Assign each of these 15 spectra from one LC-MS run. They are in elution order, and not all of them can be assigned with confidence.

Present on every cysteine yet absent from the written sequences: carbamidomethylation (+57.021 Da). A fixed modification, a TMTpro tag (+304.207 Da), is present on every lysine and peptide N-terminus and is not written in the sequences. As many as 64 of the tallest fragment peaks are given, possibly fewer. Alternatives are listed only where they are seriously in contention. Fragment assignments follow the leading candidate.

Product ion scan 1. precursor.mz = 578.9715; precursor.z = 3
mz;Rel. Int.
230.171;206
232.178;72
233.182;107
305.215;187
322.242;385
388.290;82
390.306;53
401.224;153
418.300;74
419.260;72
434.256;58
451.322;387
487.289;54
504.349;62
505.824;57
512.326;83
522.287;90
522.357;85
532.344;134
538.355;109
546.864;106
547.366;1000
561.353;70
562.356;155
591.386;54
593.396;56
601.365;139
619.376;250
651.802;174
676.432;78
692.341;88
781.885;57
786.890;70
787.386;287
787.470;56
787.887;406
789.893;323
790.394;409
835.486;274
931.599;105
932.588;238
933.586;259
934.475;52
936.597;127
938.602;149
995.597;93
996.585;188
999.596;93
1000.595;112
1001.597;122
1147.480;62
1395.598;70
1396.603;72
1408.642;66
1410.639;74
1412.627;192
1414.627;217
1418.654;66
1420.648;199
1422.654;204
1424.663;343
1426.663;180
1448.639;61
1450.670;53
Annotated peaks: no assignments
Assignment: no peptide assigned
Precursor neutral mass: 1733.893 Da

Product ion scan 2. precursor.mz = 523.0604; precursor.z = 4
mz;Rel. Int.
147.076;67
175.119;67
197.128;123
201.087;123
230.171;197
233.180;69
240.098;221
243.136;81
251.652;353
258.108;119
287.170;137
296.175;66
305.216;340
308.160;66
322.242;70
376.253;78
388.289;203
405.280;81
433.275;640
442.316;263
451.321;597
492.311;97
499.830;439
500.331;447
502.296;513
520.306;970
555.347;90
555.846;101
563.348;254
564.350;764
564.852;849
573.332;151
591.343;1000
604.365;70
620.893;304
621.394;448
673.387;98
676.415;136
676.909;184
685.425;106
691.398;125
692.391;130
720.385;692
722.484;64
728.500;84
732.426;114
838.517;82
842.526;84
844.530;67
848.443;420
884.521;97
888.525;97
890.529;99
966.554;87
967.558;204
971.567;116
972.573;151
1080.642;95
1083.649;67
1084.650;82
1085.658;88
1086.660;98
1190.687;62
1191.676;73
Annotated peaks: [(451.32, "y1 +K"), (442.32, "y2²⁺ +K"), (499.83, "y3²⁺ +D"), (564.35, "y4²⁺ +E"), (620.89, "y5²⁺ +L"), (433.28, "b1 +Q"), (520.31, "b2 +S"), (591.34, "b3 +A"), (720.39, "b4 +E"), (848.44, "b5 +Q"), (555.35, "y4-H2O²⁺"), (676.42, "y6-NH3²⁺"), (502.30, "b2-H2O"), (573.33, "b3-H2O"), (405.28, "a1"), (492.31, "a2"), (563.35, "a3"), (692.39, "a4"), (201.09, "AE internal"), (240.10, "EQ-H2O internal"), (243.14, "LE internal"), (258.11, "EQ internal"), (305.22, "whole tag"), (500.33, "y3²⁺ isotope"), (555.85, "y4-H2O²⁺ isotope"), (564.85, "y4²⁺ isotope"), (621.39, "y5²⁺ isotope")]
Assignment: QSAEQLEDKK at M+1 (0.99)
Modified residues: only the fixed ones
Calculated mass: 2087.2044 Da
Intensity explained: 72%
Source protein: Phosphoacetylglucosamine mutase (PGM3, O95394)
Precursor neutral mass: 2088.212 Da (M+1 peak)

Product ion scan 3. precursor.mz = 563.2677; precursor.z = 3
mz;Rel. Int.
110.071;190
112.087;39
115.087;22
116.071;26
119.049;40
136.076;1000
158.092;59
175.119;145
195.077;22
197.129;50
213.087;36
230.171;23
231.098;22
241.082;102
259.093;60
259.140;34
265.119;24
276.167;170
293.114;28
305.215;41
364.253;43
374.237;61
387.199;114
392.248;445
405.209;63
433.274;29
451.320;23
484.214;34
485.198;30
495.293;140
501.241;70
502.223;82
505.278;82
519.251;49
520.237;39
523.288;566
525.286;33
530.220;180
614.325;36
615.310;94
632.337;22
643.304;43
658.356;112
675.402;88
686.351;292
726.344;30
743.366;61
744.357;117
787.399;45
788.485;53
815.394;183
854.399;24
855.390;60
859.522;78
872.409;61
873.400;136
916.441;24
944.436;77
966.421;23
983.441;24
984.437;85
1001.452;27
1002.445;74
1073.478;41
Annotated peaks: [(175.12, "y1 +R"), (276.17, "y2 +T"), (405.21, "y3 +E"), (502.22, "y4 +N(-17.03)"), (615.31, "y5 +I"), (744.36, "y6 +E"), (873.40, "y7 +E"), (1002.45, "y8 +E"), (392.25, "b1 +S"), (523.29, "b2 +M"), (686.35, "b3 +Y"), (815.39, "b4 +E"), (944.44, "b5 +E"), (1073.48, "b6 +E"), (158.09, "y1-NH3"), (259.14, "y2-NH3"), (387.20, "y3-H2O"), (484.21, "y4-H2O"), (485.20, "y4-NH3"), (726.34, "y6-H2O"), (855.39, "y7-H2O"), (984.44, "y8-H2O"), (505.28, "b2-H2O"), (364.25, "a1"), (495.29, "a2"), (658.36, "a3"), (787.40, "a4"), (916.44, "a5"), (213.09, "ET-H2O internal"), (231.10, "ET internal"), (241.08, "EE-H2O internal"), (259.09, "EE internal"), (265.12, "YE-CO internal"), (293.11, "YE internal"), (112.09, "imm(R-NH3)"), (136.08, "imm(Y)"), (305.22, "whole tag")]
Assignment: SMYEEEIN(-17.03)ETR (0.70)
Precursor neutral mass: 1686.781 Da

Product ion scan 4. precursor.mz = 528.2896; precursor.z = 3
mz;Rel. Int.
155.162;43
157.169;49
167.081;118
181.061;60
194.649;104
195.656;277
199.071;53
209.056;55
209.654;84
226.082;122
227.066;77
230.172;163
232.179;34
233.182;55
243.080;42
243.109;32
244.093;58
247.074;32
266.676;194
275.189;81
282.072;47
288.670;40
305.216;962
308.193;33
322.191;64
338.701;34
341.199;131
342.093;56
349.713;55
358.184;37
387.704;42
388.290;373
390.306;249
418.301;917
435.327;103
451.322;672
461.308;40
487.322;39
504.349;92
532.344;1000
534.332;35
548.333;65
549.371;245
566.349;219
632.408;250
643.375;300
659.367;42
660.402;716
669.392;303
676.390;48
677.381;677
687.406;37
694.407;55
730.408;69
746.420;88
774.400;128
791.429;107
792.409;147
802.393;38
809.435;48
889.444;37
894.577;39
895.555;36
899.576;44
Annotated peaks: no assignments
Assignment: not identified
Precursor neutral mass: 1581.847 Da

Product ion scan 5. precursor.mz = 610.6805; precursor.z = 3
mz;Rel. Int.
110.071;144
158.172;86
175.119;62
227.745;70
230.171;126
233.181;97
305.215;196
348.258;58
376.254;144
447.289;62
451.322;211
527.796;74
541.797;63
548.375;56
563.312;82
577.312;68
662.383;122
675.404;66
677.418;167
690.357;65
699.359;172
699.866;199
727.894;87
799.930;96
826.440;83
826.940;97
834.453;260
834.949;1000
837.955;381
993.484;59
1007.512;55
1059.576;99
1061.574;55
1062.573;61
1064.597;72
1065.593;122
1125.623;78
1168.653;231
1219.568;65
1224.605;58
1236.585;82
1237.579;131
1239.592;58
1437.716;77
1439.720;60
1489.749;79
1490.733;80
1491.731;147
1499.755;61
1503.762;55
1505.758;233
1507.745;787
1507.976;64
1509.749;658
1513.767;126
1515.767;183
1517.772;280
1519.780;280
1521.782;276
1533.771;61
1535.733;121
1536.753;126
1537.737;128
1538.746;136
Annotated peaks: no assignments
Assignment: none found
Precursor neutral mass: 1829.020 Da

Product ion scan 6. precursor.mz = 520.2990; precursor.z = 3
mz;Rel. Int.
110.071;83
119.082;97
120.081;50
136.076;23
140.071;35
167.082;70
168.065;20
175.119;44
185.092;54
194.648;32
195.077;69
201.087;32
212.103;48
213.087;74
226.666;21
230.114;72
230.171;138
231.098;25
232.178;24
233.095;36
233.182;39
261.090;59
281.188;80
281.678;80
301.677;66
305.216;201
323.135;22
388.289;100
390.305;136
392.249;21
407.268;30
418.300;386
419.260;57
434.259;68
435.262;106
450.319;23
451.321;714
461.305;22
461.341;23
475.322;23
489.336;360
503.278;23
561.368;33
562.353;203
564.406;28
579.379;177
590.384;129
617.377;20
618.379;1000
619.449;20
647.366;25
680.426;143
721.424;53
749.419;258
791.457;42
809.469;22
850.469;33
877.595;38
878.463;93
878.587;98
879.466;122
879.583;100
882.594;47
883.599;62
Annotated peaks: [(451.32, "y1 +K"), (579.38, "y2 +Q"), (680.43, "y3 +T"), (809.47, "y4 +E"), (418.30, "b1 +I"), (489.34, "b2 +A"), (618.38, "b3 +E"), (749.42, "b4 +M"), (878.46, "b5 +E"), (561.37, "y2-H2O"), (562.35, "y2-NH3"), (281.68, "y2-NH3²⁺"), (791.46, "y4-H2O"), (390.31, "a1"), (461.34, "a2"), (590.38, "a3"), (721.42, "a4"), (850.47, "a5"), (201.09, "AE internal"), (212.10, "TQ-H2O internal"), (213.09, "ET-H2O internal"), (230.11, "TQ internal"), (231.10, "ET internal"), (233.10, "EM-CO internal"), (261.09, "EM internal"), (305.22, "whole tag"), (879.47, "b5 isotope")]
Assignment: IAEMETQK at M+1 (0.99)
Modified residues: only the fixed ones
Calculated mass: 1556.8729 Da
Intensity explained: 71%
Source protein: Structural maintenance of chromosomes protein 4 (SMC4, Q9NTJ3)
Precursor neutral mass: 1557.875 Da (M+1 peak)

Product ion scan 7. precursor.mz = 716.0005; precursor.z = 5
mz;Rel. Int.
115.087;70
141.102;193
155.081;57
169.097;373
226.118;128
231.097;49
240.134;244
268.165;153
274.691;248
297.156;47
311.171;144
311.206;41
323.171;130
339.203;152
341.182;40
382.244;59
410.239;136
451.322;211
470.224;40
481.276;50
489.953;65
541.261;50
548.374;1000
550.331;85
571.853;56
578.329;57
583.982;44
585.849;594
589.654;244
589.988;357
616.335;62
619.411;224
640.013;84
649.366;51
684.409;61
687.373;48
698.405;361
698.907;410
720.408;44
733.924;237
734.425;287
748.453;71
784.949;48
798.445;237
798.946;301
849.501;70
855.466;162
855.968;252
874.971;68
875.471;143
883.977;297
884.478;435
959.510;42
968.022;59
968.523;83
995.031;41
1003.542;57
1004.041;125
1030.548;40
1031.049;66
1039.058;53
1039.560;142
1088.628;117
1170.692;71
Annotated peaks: [(451.32, "y1 +K"), (548.37, "y2 +P"), (274.69, "y2²⁺"), (619.41, "y3 +A"), (748.45, "y4 +E"), (849.50, "y5 +T"), (1088.63, "y8 +PAA"), (784.95, "y14²⁺"), (550.33, "b8²⁺"), (1170.69, "b9 +A"), (585.85, "b9²⁺"), (698.41, "b11²⁺ +PQ"), (733.92, "b12²⁺ +A"), (798.45, "b13²⁺ +E"), (855.47, "b14²⁺ +N"), (883.98, "b15²⁺ +G"), (968.02, "b17²⁺ +PA"), (1003.54, "b18²⁺ +A"), (1039.06, "b19²⁺ +A"), (874.97, "b15-H2O²⁺"), (875.47, "b15-NH3²⁺"), (959.51, "b17-NH3²⁺"), (995.03, "b18-NH3²⁺"), (1030.55, "b19-NH3²⁺"), (141.10, "AP-CO internal"), (155.08, "GP internal"), (169.10, "AP internal"), (226.12, "PQ internal"), (231.10, "TE internal"), (240.13, "AAP internal"), (268.17, "PAV internal"), (297.16, "APQ internal"), (311.17, "AAAP internal"), (339.20, "APAV internal"), (341.18, "PAAT internal"), (410.24, "PAVAA internal"), (470.22, "PAATE internal"), (541.26, "PAATEA internal"), (698.91, "b11²⁺ isotope"), (734.43, "b12²⁺ isotope"), (798.95, "b13²⁺ isotope"), (855.97, "b14²⁺ isotope"), (884.48, "b15²⁺ isotope"), (968.52, "b17²⁺ isotope"), (1004.04, "b18²⁺ isotope"), (1031.05, "b19-NH3²⁺ isotope"), (1039.56, "b19²⁺ isotope")]
Assignment: ALQRPSAAAPQAENGPAAAPAVAAPAATEAPK at M+2 (0.98)
Modified residues: only the fixed ones
Calculated mass: 3572.9560 Da
Intensity explained: 85%
Source protein: Spliceosome associated factor 3, U4/U6 recycling protein (SART3, Q15020)
Precursor neutral mass: 3574.966 Da (M+2 peak)

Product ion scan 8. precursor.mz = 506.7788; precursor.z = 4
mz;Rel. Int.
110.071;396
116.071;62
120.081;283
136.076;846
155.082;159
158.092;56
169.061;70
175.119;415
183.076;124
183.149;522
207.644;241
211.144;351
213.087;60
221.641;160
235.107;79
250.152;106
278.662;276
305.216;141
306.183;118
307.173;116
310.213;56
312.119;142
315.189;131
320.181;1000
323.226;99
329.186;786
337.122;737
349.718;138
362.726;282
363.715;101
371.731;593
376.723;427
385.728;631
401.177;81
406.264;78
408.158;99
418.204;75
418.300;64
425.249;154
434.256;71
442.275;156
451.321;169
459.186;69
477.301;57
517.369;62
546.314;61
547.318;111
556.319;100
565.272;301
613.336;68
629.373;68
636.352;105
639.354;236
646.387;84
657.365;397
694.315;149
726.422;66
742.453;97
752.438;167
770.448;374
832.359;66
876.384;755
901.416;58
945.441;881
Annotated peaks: [(175.12, "y1 +R"), (418.20, "y3 +QD"), (565.27, "y4 +F"), (694.32, "y5 +E"), (945.44, "y8 +PT(-18.01)A"), (442.28, "b1 +H"), (221.64, "b1²⁺"), (250.15, "b2²⁺ +G"), (556.32, "b3 +G"), (278.66, "b3²⁺"), (657.37, "b4 +T"), (329.19, "b4²⁺"), (770.45, "b5 +I"), (385.73, "b5²⁺"), (434.26, "b6²⁺ +P"), (158.09, "y1-NH3"), (401.18, "y3-NH3"), (639.35, "b4-H2O"), (320.18, "b4-H2O²⁺"), (752.44, "b5-H2O"), (376.72, "b5-H2O²⁺"), (425.25, "b6-H2O²⁺"), (629.37, "a4"), (742.45, "a5"), (155.08, "T(-18.01)A internal"), (183.15, "IP-CO internal"), (211.14, "IP internal"), (310.21, "PIV internal"), (110.07, "imm(H)"), (120.08, "imm(F)"), (305.22, "whole tag")]
Assignment: HGGTIPIVPT(-18.01)AEFQDR (0.85)
Modified residues: dehydration on T10
Calculated mass: 2023.0812 Da
Intensity explained: 61%
Source protein: Glutamate dehydrogenase 1, mitochondrial (GLUD1, P00367)
Precursor neutral mass: 2023.086 Da

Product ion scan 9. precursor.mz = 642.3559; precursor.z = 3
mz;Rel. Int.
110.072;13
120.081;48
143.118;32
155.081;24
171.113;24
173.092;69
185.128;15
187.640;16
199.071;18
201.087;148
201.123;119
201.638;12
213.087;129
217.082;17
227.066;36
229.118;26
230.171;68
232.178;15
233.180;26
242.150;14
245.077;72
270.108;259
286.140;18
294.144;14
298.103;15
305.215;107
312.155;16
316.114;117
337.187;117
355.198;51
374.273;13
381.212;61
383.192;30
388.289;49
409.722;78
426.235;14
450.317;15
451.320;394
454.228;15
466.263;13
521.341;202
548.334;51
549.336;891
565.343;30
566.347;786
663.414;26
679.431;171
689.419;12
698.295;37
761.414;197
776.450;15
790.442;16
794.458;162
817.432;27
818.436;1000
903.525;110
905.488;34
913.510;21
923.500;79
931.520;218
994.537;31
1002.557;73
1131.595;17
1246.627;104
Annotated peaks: [(451.32, "y1 +K"), (566.35, "y2 +D"), (679.43, "y3 +I"), (794.46, "y4 +D"), (923.50, "y5 +E"), (994.54, "y6 +A"), (549.34, "b2 +PF"), (761.41, "b4 +PD"), (818.44, "b5 +G"), (931.52, "b6 +L"), (1002.56, "b7 +A"), (1131.60, "b8 +E"), (1246.63, "b9 +D"), (548.33, "y2-H2O"), (776.45, "y4-H2O"), (905.49, "y5-H2O"), (913.51, "b6-H2O"), (374.27, "a1"), (521.34, "a2"), (790.44, "a5"), (903.53, "a6"), (143.12, "GL-CO internal"), (171.11, "GL internal"), (173.09, "AE-CO internal"), (185.13, "LA internal"), (201.09, "AE internal"), (201.12, "DI-CO internal"), (213.09, "PD internal"), (217.08, "ED-CO internal"), (227.07, "ED-H2O internal"), (229.12, "DI internal"), (242.15, "GLA internal"), (245.08, "ED internal"), (270.11, "PDG internal"), (286.14, "DGL internal"), (298.10, "AED-H2O internal"), (316.11, "AED internal"), (383.19, "PDGL internal"), (454.23, "PDGLA internal"), (120.08, "imm(F)"), (305.22, "whole tag")]
Assignment: PFPDGLAEDIDK (0.99)
Modified residues: only the fixed ones
Calculated mass: 1924.0439 Da
Intensity explained: 89%
Source protein: Elongation factor 2 (EEF2, P13639)
Precursor neutral mass: 1924.046 Da

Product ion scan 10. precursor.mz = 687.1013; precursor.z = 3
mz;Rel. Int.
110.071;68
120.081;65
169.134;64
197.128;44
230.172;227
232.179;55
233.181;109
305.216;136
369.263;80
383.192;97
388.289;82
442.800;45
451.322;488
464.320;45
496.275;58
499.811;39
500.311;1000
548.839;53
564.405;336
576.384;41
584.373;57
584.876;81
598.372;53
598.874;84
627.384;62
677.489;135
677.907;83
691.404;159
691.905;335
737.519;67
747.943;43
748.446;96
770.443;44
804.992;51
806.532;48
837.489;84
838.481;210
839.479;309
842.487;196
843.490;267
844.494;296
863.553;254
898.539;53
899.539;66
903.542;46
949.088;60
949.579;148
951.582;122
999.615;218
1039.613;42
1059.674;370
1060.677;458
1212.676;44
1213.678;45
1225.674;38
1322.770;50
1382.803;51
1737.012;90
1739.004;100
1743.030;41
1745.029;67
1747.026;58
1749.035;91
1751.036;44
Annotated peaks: [(451.32, "y1 +K"), (564.41, "y2 +L"), (677.49, "y3 +I"), (806.53, "y4 +E"), (863.55, "y5 +G"), (1059.67, "y7 +PV"), (737.52, "b1 +K"), (369.26, "b1²⁺"), (442.80, "b2²⁺ +F"), (999.62, "b3 +D"), (500.31, "b3²⁺"), (548.84, "b4²⁺ +P"), (598.37, "b5²⁺ +V"), (691.40, "b7²⁺ +GE"), (747.94, "b8²⁺ +I"), (169.13, "PV-CO internal"), (197.13, "PV internal"), (383.19, "PVGE internal"), (496.28, "PVGEI internal"), (120.08, "imm(F)"), (305.22, "whole tag"), (598.87, "b5²⁺ isotope"), (691.91, "b7²⁺ isotope"), (748.45, "b8²⁺ isotope"), (1060.68, "y7 isotope")]
Assignment: KFDPVGEILK at M+1 (0.99)
Modified residues: only the fixed ones
Calculated mass: 2057.2706 Da
Intensity explained: 57%
Source protein: Little elongation complex subunit 2 (ICE2, Q659A1)
Precursor neutral mass: 2058.282 Da (M+1 peak)

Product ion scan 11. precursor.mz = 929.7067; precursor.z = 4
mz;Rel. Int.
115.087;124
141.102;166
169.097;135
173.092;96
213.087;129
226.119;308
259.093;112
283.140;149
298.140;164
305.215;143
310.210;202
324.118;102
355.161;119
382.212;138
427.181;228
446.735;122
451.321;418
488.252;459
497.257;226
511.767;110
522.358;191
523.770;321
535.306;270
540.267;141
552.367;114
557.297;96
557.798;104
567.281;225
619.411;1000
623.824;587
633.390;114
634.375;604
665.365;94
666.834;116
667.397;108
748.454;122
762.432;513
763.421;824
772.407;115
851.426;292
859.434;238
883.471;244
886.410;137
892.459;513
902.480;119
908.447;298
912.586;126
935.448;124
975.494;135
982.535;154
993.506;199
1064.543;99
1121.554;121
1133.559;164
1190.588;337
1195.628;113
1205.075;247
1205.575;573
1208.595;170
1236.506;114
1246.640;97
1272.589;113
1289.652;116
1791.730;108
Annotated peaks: [(451.32, "y1 +K"), (522.36, "y2 +A"), (619.41, "y3 +P"), (310.21, "y3²⁺"), (748.45, "y4 +E"), (935.45, "y14²⁺"), (1205.08, "y19²⁺"), (535.31, "b2 +TE"), (634.38, "b3 +V"), (763.42, "b4 +E"), (892.46, "b5 +E"), (993.51, "b6 +T"), (1064.54, "b7 +A"), (1208.60, "b9 +GS"), (975.49, "b6-H2O"), (1190.59, "b9-H2O"), (1289.65, "b10-H2O"), (298.14, "PAE internal"), (355.16, "EPQ internal"), (427.18, "PAEE internal"), (540.27, "PAEEL internal"), (305.22, "whole tag"), (1205.58, "y19²⁺ isotope")]
Assignment: TEVEETAGSVPAEELVEMDAEPQEAEPAK, carrying a sodium ion in place of a proton (+21.982 Da) at an undetermined site (0.90)
Source protein: A-kinase anchor protein 12 (AKAP12, Q02952)
Precursor neutral mass: 3714.798 Da

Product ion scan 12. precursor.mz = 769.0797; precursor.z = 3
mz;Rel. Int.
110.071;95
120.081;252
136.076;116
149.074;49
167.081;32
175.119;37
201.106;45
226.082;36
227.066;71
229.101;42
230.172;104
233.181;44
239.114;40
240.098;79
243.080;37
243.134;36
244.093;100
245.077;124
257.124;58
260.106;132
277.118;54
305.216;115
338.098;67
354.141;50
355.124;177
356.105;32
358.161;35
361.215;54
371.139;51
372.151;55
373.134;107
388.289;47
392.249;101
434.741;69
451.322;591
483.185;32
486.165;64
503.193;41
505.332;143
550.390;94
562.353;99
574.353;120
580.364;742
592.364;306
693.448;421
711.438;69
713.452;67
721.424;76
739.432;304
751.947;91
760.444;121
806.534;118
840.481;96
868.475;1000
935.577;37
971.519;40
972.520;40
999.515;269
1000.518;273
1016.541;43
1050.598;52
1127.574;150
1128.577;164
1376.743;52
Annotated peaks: [(451.32, "y1 +K"), (580.36, "y2 +E"), (693.45, "y3 +I"), (806.53, "y4 +L"), (935.58, "y5 +E"), (1050.60, "y6 +D"), (392.25, "b1 +S"), (505.33, "b2 +L"), (592.36, "b3 +S"), (739.43, "b4 +F"), (868.48, "b5 +E"), (999.52, "b6 +M"), (1127.57, "b7 +Q"), (562.35, "y2-H2O"), (574.35, "b3-H2O"), (721.42, "b4-H2O"), (711.44, "a4"), (840.48, "a5"), (971.52, "a6"), (227.07, "DE-H2O internal"), (243.13, "EL internal"), (244.09, "QD internal"), (245.08, "DE internal"), (257.12, "QQ internal"), (260.11, "MQ internal"), (277.12, "FE internal"), (355.12, "QDE-H2O internal"), (358.16, "DEL internal"), (372.15, "QQD internal"), (373.13, "QDE internal"), (503.19, "MQQD internal"), (120.08, "imm(F)"), (305.22, "whole tag"), (972.52, "a6 isotope"), (1000.52, "b6 isotope"), (1128.58, "b7 isotope")]
Assignment: SLSFEMQQDELIEK (0.99)
Modified residues: only the fixed ones
Calculated mass: 2304.2168 Da
Intensity explained: 80%
Source protein: Influenza virus NS1A-binding protein (IVNS1ABP, Q9Y6Y0)
Precursor neutral mass: 2304.217 Da

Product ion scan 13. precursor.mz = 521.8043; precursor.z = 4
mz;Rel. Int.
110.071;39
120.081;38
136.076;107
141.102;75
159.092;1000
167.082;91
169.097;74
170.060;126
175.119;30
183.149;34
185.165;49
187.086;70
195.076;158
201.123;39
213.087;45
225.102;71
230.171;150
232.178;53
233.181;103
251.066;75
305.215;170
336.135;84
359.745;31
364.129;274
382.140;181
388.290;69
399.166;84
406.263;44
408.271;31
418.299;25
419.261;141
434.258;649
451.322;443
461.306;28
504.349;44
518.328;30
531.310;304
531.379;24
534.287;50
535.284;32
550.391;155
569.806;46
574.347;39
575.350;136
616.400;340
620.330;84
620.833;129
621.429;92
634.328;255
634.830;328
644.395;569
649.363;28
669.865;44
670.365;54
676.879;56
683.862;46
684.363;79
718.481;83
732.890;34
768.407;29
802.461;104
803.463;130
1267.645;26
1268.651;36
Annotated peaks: [(451.32, "y1 +K"), (550.39, "y2 +V"), (621.43, "y3 +A"), (718.48, "y4 +P"), (359.75, "y4²⁺"), (419.26, "b1 +N"), (518.33, "b2 +V"), (575.35, "b3 +G"), (803.46, "b5 +LD"), (1267.65, "b9"), (305.22, "whole tag"), (1268.65, "b9 isotope")]
Assignment: NVGLDIEAEVPAVK plus a sodium ion in place of a proton (+21.982 Da), site not determined (0.90)
Source protein: T-complex protein 1 subunit theta (CCT8, P50990)
Precursor neutral mass: 2083.188 Da

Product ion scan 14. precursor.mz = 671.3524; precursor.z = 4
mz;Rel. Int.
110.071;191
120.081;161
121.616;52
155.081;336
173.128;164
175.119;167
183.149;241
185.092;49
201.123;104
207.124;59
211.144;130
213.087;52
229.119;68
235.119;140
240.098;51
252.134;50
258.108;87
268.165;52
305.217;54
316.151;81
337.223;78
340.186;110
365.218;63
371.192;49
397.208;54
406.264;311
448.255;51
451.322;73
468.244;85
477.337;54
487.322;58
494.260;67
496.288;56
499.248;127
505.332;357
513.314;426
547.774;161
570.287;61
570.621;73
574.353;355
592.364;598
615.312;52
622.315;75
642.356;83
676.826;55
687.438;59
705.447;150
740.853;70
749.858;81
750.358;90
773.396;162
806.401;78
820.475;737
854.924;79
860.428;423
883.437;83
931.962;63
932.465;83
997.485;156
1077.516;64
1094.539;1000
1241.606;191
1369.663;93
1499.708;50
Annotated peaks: [(175.12, "y1 +R"), (513.31, "y4 +PQL"), (642.36, "y5 +E"), (773.40, "y6 +M"), (860.43, "y7 +S"), (997.49, "y8 +H"), (499.25, "y8²⁺"), (1094.54, "y9 +P"), (547.77, "y9²⁺"), (1241.61, "y10 +F"), (1369.66, "y11 +Q"), (749.86, "y12²⁺ +E"), (806.40, "y13²⁺ +L"), (854.92, "y14²⁺ +P"), (570.29, "y14³⁺"), (883.44, "y15²⁺ +G"), (931.96, "y16²⁺ +P"), (406.26, "b1 +T"), (505.33, "b2 +V"), (592.36, "b3 +S"), (705.45, "b4 +L"), (820.48, "b5 +D"), (496.29, "y4-NH3"), (1077.52, "y9-NH3"), (676.83, "y11-NH3²⁺"), (740.85, "y12-H2O²⁺"), (487.32, "b2-H2O"), (574.35, "b3-H2O"), (687.44, "b4-H2O"), (477.34, "a2"), (155.08, "PG internal"), (173.13, "SL-CO internal"), (183.15, "PL-CO internal"), (185.09, "DP-CO internal"), (201.12, "SL internal"), (207.12, "PH-CO internal"), (211.14, "PL internal"), (213.09, "DP internal"), (229.12, "LD internal"), (235.12, "PH internal"), (240.10, "EQ-H2O internal"), (252.13, "PGP internal"), (258.11, "EQ internal"), (268.17, "GPL internal"), (316.15, "SLD internal"), (340.19, "PLE internal"), (365.22, "PGPL internal"), (371.19, "LEQ internal"), (397.21, "GPLE internal"), (468.24, "PLEQ internal"), (494.26, "PGPLE internal"), (615.31, "PLEQF internal"), (622.32, "PGPLEQ internal"), (110.07, "imm(H)"), (120.08, "imm(F)"), (305.22, "whole tag"), (570.62, "y14³⁺ isotope"), (750.36, "y12²⁺ isotope"), (932.47, "y16²⁺ isotope")]
Assignment: TVSLDPGPLEQFPHSMEPQLR (0.99)
Modified residues: only the fixed ones
Calculated mass: 2681.3808 Da
Intensity explained: 97%
Source protein: mRNA turnover protein 4 homolog (MRTO4, Q9UKD2)
Precursor neutral mass: 2681.380 Da
Termini: one end was not made by the enzyme

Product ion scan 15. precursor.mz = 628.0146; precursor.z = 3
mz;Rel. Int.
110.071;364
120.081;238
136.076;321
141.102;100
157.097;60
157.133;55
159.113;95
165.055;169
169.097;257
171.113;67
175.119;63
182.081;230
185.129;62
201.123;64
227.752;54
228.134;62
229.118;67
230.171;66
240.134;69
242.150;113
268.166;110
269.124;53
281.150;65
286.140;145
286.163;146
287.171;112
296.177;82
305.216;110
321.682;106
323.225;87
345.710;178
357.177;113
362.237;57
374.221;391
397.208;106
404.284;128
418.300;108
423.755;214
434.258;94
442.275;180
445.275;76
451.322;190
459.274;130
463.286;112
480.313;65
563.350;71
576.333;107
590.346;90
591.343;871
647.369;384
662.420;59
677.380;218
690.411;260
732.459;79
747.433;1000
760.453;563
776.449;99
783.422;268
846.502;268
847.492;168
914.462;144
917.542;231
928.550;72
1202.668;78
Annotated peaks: [(182.08, "y1 +Y"), (281.15, "y2 +V"), (362.24, "b1 +G"), (463.29, "b2 +T"), (591.34, "b3 +Q"), (690.41, "b4 +V"), (747.43, "b5 +G"), (846.50, "b6 +V"), (917.54, "b7 +A"), (1202.67, "b10 +LGD"), (445.28, "b2-H2O"), (563.35, "a3"), (662.42, "a4"), (228.13, "GVA internal"), (242.15, "ALG internal"), (286.14, "LGD internal"), (357.18, "DLQ internal"), (136.08, "imm(Y)"), (305.22, "whole tag")]
Assignment: GTQVGVALGDLQASVY (0.99)
Modified residues: only the fixed ones
Calculated mass: 1881.0168 Da
Intensity explained: 39%
Source protein: Sedoheptulokinase (SHPK, Q9UHJ6)
Precursor neutral mass: 1881.022 Da
Termini: one end was not made by the enzyme

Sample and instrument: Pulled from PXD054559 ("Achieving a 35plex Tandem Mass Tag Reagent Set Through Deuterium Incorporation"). Sample origin: Homo sapiens. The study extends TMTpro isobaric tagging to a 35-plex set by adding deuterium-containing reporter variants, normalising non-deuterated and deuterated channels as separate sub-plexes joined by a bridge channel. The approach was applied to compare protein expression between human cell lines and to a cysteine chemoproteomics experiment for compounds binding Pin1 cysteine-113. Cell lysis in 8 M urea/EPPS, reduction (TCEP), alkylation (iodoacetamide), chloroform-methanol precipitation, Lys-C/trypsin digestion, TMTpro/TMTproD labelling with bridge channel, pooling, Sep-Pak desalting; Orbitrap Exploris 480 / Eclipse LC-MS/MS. Digestion protease: trypsin. Fragmentation = HCD.